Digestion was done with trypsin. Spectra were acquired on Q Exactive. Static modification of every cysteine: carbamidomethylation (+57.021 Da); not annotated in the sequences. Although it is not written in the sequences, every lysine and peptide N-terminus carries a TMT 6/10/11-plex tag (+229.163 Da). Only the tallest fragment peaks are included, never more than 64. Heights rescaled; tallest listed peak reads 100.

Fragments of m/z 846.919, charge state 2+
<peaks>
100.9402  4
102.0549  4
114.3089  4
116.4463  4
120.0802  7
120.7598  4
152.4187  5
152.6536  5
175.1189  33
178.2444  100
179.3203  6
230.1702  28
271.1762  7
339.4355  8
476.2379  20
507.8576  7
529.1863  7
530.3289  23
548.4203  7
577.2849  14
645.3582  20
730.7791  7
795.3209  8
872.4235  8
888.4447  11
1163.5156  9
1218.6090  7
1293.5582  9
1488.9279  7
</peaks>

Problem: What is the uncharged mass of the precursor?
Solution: 1691.823 Da, which is the difference m/z − 1.00728 multiplied by 2.

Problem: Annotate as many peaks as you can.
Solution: 102.0549: imm E; 175.1189: y(1); 230.1702: intact tag; 271.1762: y(2)-17; 476.2379: b(2); 530.3289: y(4); 577.2849: b(3); 645.3582: y(5); 888.4447: y(7); 1163.5156: b(8)

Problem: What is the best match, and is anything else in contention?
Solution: MDTIDQDDELIR
Match confidence: 99%

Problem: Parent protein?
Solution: Ubiquitin carboxyl-terminal hydrolase 9X (USP9X, Q93008), residues 1956 to 1967.

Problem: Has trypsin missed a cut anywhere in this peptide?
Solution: No missed sites.

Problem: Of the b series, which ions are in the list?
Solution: b2, b3 and b8.

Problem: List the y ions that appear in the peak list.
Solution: y1, y4, y5 and y7.